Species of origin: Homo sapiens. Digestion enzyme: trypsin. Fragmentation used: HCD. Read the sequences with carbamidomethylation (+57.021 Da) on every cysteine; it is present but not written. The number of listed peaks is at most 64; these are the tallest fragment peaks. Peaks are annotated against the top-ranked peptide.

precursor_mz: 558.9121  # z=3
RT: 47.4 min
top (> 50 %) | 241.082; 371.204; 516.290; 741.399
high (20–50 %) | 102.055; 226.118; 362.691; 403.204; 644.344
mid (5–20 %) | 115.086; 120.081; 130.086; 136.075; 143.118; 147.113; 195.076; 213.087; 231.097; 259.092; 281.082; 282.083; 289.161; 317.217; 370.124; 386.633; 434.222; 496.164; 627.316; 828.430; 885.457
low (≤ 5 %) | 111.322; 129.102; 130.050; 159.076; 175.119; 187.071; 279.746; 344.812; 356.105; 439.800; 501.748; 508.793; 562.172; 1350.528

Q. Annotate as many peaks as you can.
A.
a1	102.055
internal GT	159.076
y1	175.119
internal PQ	226.118
a2	231.097
b2-H2O	241.082
b2	259.092
y2	289.161
y6-NH3++	362.691
b3-H2O	370.124
y6++	371.204
y3	403.204
y8-H2O++	434.222
y4	516.290
y5-NH3	627.316
y5	644.344
y6	741.399
y7	828.430
y8	885.457

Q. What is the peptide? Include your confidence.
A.
* EEEEDGTGSPQLNNR	0.99

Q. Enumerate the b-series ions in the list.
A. b2.

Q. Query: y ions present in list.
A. y1, y2, y3, y4, y5, y6, y7 and y8.

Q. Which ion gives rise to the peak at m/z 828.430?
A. The peak at m/z 828.430 comes from y7, that is, the last 7 residues (SPQLNNR), charge 1+.

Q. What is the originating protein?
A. Beta-arrestin-1 (ARRB1, P49407), residues 404 to 418.